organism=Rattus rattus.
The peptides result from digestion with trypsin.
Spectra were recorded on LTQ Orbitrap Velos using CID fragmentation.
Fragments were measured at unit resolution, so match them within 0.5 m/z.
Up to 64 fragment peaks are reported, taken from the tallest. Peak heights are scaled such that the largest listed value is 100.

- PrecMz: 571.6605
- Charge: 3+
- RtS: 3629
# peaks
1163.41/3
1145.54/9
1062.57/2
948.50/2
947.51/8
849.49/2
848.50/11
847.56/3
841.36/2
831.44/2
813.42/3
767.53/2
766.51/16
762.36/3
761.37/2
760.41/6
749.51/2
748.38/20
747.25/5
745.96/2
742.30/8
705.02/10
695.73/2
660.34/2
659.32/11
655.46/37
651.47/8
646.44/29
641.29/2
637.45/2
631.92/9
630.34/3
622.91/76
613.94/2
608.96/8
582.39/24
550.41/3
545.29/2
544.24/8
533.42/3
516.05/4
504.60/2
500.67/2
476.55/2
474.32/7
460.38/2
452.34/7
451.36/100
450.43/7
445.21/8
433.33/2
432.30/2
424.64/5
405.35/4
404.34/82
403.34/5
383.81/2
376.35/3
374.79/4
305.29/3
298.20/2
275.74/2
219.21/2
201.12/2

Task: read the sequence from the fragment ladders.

With a charge of 3+, the precursor at m/z 571.6605 amounts to 1711.960 Da as a neutral molecule.

For the y series, read from the C-terminus and start from water plus a proton (19.018):
y1 451.36: +432.34 = K(+304.21)
y2 550.41: +99.05 = V
y3 651.47: +101.06 = T
y4 766.51: +115.04 = D
Last y ion to whole peptide (MH+): 946.46 = residues left unassigned

b-ion series, N-terminus onward, starting at 1.007 (a proton):
b1 404.34: +403.33 = V with the terminal +304.21
b3 630.34: +226.00 = a gap consistent with E + P, or L/I + L/I
b? 848.50: +218.16 = a gap consistent with A + F, or A + M(+15.99), or M + S
b? 947.51: +99.01 = V
b? 1062.57: +115.06 = D
Step from the final b ion to the whole peptide (MH+ - H2O): 632.39 = residues left unassigned

These steps get as far as [iTRAQ8plex]-V<226.00><218.16>VDTVK[iTRAQ8plex], leaving the gaps open.

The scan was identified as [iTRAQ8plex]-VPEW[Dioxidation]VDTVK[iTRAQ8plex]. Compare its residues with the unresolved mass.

226.00 Da is PE, whose residues add up to 226.095.
218.16 Da is W[Dioxidation], whose residues add up to 218.069.
The peptide's calculated mass is 1711.961 Da.

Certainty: 90%
Matched peaks:
275.74  y2^2
374.79  y4-18^2
376.35  a1
383.81  y4^2
404.34  b1
405.35  b1+i
451.36  y1
452.34  y1+i
474.32  b5^2
550.41  y2
582.39  b7^2
622.91  b8-18^2
630.34  b3
631.92  b8^2
646.44  y8-18^2
651.47  y3
655.46  y8^2
766.51  y4
767.53  y4+i
847.56  y5-18
848.50  b4
849.49  b4+i
947.51  b5
948.50  b5+i
1062.57  b6
1145.54  b7-18